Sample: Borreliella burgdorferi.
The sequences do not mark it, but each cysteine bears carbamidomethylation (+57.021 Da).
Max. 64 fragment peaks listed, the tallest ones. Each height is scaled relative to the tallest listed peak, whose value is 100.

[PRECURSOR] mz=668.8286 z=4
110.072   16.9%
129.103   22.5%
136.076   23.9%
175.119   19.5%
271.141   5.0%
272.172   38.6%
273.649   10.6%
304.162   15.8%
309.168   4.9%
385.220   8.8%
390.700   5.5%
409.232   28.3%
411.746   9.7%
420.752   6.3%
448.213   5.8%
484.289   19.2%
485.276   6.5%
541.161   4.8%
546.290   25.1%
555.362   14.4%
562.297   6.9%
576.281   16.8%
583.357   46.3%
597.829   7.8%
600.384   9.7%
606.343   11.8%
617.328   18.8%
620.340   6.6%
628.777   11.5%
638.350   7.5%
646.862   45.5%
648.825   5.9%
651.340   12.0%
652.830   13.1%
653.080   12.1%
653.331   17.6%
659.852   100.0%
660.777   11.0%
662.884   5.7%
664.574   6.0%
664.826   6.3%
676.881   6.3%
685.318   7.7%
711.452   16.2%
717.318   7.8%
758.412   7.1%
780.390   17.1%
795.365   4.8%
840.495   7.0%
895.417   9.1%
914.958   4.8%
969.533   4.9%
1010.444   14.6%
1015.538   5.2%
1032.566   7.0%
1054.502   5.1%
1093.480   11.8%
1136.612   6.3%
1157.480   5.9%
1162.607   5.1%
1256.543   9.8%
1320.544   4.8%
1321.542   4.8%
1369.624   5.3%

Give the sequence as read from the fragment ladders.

Since the precursor at m/z 668.8286 has charge 4+, its neutral mass is 2671.285 Da.

Take water plus a proton (19.018) as the start and read the y series from the C-terminus:
y1 175.119: +156.101 = R
y2 272.172: +97.053 = P
y3 409.232: +137.060 = H
y4 546.290: +137.058 = H
y5 617.328: +71.038 = A
y6 780.390: +163.062 = Y
y7 895.417: +115.027 = D
y8 1010.444: +115.027 = D
y9 1157.480: +147.036 = M(+15.99)
y10 1320.544: +163.064 = Y
What is left from the last y ion to MH+: 1351.75 = an unread stretch

Take a proton (1.007) as the start and read the b series from the N-terminus:
b(n) 385.220: +384.213 = an unread stretch
b(n) 484.289: +99.069 = V
b(n) 583.357: +99.068 = V
b(n) 711.452: +128.095 = K
b(n) 840.495: +129.043 = E
b(n) 969.533: +129.038 = E

Between the cleavages of b 969.533 and y 1320.544, by the precursor mass: 383.22 = an unread stretch

Putting the steps together: [gap 384.213]VVKEE[gap 383.22]YM(+15.99)DDYAHHPR. This is not a full sequence.

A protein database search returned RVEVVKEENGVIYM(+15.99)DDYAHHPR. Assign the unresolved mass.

Gap 384.213 -> RVE (384.212)
Gap 383.22 -> NGVI (383.217)
The whole peptide comes to 2671.281 Da, against 2671.285 measured.

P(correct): 0.99
Peaks accounted for: 175.119 -> y1+; 272.172 -> y2+; 409.232 -> y3+; 546.290 -> y4+; 273.649 -> y4++; 617.328 -> y5+; 309.168 -> y5++; 780.390 -> y6+; 390.700 -> y6++; 895.417 -> y7+; 448.213 -> y7++; 1010.444 -> y8+; 1157.480 -> y9+; 1320.544 -> y10+; 660.777 -> y10++; 717.318 -> y11++; 795.365 -> y13++; 385.220 -> b3+; 484.289 -> b4+; 583.357 -> b5+; 711.452 -> b6+; 840.495 -> b7+; 420.752 -> b7++; 969.533 -> b8+; 485.276 -> b8++; 620.340 -> b11++; 676.881 -> b12++; 758.412 -> b13++; 1093.480 -> y9-CH4SO+; 1256.543 -> y10-CH4SO+; 628.777 -> y10-CH4SO++; 1369.624 -> y11-CH4SO+; 685.318 -> y11-CH4SO++; 411.746 -> b7-H2O++; 562.297 -> b10-NH3++; 555.362 -> a5+; 652.830 -> precursor-CH4SO++++; 664.574 -> precursor-NH3++++; 271.141 -> int(NGV); 541.161 -> int(YM(+15.99)DD); 110.072 -> immonium H; 136.076 -> immonium Y; 653.080 -> precursor-CH4SO++++ isotope; 653.331 -> precursor-CH4SO++++ 2nd isotope; 664.826 -> precursor-NH3++++ isotope; 1321.542 -> y10+ isotope